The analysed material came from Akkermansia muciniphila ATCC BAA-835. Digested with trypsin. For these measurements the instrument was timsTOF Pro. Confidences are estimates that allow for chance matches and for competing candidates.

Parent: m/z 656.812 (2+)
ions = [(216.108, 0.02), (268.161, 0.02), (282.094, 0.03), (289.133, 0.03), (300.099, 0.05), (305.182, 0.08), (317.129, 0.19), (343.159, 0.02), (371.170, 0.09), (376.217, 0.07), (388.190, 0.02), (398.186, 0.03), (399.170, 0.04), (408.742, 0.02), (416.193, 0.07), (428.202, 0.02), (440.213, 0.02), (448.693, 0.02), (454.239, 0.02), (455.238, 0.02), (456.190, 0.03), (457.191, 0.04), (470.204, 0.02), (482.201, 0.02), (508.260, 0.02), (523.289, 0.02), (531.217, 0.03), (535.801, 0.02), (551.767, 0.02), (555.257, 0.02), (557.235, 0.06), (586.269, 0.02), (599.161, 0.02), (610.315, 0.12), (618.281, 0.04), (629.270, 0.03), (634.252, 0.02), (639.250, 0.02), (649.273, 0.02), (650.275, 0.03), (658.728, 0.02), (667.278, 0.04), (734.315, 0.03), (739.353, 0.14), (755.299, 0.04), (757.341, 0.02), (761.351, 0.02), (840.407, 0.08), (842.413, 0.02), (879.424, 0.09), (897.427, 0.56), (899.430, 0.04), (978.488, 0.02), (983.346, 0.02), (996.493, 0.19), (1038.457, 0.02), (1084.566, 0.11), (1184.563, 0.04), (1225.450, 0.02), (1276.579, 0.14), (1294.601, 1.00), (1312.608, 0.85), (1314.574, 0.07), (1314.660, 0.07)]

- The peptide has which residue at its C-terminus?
  Lysine, i.e. K.

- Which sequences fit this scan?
  QGMVGTESFAGTK, 0.99

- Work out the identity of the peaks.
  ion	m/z
precursor	1312.608
y9	897.427
b3	317.129
y10	996.493
y7	739.353
y6	610.315
y9-H2O	879.424
y3	305.182
y8	840.407
y4	376.217
b4	416.193
b6-NH3	557.235
b3-NH3	300.099
y12	1184.563
b4-NH3	399.170
b4-H2O	398.186
a3	289.133
b5-NH3	456.190
y10-H2O	978.488
y9-H2O++	440.213
y5	523.289

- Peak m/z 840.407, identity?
  mz=840.407; ion=y8; description=the last 8 residues (TESFAGTK), charge 1+

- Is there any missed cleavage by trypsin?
  There are none.

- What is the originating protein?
  Xylose isomerase domain protein TIM barrel (Amuc_0254, B2UME8), residues 134 to 146.